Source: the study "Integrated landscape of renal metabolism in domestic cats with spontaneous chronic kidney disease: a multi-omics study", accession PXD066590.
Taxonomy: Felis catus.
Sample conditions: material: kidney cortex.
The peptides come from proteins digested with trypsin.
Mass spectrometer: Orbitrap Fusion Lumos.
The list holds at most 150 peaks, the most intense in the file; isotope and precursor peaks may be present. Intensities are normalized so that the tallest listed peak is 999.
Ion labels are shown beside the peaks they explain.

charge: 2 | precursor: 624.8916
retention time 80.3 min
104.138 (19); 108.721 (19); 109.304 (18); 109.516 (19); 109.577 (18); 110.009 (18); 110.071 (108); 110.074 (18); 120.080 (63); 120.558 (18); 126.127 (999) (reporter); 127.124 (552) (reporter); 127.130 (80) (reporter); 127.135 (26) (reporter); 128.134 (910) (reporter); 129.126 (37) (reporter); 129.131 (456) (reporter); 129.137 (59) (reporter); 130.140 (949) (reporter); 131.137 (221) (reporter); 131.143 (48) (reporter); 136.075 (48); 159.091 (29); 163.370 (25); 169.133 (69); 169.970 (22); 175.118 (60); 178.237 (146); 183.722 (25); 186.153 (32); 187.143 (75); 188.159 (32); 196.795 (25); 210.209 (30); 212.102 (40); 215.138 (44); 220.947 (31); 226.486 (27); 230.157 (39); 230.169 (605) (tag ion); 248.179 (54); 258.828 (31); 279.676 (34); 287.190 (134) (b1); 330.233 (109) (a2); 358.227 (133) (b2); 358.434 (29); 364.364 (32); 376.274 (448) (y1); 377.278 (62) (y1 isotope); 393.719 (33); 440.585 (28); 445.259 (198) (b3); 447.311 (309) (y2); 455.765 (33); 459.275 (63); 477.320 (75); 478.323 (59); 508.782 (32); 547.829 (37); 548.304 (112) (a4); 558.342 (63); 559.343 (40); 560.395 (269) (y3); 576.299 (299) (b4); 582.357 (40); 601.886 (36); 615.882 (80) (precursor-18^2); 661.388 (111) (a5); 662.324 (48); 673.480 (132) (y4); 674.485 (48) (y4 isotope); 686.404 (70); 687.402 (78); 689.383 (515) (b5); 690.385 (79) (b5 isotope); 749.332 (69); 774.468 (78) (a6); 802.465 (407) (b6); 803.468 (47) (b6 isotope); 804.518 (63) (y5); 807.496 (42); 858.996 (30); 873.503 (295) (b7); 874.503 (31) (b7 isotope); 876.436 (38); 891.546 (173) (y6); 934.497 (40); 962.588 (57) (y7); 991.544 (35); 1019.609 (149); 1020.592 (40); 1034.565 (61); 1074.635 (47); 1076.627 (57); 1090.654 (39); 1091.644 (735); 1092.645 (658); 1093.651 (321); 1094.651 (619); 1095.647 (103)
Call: (tmt)-GASMLLAK(tmt) (confident, 99%)
Formula: C50[13C]8H103N11[15N]2O14S; Monoisotopic mass: 1247.7677 Da; Mass error: +0.7 ppm; Intensity explained: 64%; Bonds covered: 7 of 7; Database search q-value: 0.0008; Neutral mass: 1247.769 Da